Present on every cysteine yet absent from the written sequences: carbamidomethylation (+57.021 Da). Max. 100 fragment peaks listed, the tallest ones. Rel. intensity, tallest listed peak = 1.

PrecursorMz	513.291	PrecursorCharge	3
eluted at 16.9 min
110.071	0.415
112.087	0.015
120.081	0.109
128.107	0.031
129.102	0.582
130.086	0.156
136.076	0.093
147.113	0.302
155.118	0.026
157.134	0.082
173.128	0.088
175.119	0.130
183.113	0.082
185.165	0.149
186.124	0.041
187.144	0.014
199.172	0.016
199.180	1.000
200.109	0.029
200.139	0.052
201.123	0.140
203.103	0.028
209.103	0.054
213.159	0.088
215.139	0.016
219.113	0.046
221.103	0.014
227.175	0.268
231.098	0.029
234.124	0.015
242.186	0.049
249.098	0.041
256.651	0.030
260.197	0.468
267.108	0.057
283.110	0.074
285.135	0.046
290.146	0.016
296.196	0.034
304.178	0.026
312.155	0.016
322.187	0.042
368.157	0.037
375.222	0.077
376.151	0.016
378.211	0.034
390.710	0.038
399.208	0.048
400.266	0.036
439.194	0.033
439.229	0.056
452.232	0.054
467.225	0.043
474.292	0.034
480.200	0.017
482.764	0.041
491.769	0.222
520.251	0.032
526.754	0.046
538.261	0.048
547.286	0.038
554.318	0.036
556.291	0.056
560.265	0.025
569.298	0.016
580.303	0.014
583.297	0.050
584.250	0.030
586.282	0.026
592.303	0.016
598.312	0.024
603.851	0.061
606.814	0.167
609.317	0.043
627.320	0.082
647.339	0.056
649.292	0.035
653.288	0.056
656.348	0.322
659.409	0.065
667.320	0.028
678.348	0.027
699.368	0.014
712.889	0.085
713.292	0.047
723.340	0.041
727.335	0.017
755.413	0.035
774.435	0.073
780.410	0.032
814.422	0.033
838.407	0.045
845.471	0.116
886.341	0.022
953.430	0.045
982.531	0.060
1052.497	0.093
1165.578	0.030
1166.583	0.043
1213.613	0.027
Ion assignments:
147.113  y(1)
260.197  y(2)
375.222  y(3)
474.292  y(4)
659.409  y(6)
774.435  y(7)
845.471  y(8)
982.531  y(9)
491.769  y(9) 2+
556.291  y(10) 2+
606.814  y(11) 2+
656.348  y(12) 2+
712.889  y(13) 2+
227.175  b(2)
129.102  y(1)-H2O
130.086  y(1)-NH3
242.186  y(2)-H2O
482.764  y(9)-H2O 2+
547.286  y(10)-H2O 2+
647.339  y(12)-H2O 2+
199.180  a(2)
173.128  VT-CO internal
183.113  VT-H2O internal
185.165  IV-CO internal
186.124  GK internal
201.123  VT internal
203.103  TE-CO internal
209.103  HA internal
213.159  IV internal
231.098  TE internal
249.098  EH-H2O internal
267.108  EH internal
368.157  TEH internal
439.194  TEHA internal
467.225  VTEH internal
110.071  immonium H
Suggested sequence: IIVTEHADGKVDLK (near certain)
PTMs: none; Elemental formula: C68H116N18O22; Monoisotopic mass: 1536.8512 Da; Share of listed intensity explained: 69%; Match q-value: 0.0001; Measured neutral mass: 1536.851 Da; Order taken from the database: G9-K10

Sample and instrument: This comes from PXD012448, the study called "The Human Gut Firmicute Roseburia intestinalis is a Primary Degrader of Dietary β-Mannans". The material is from Roseburia intestinalis L1-82. The sample: strain: L1-82; genome: PRJNA30005; medium: YCFA with 0.5% glucose; time: mid-exponential phase. Enzyme used for proteolysis: trypsin. Acquired on Q Exactive with HCD.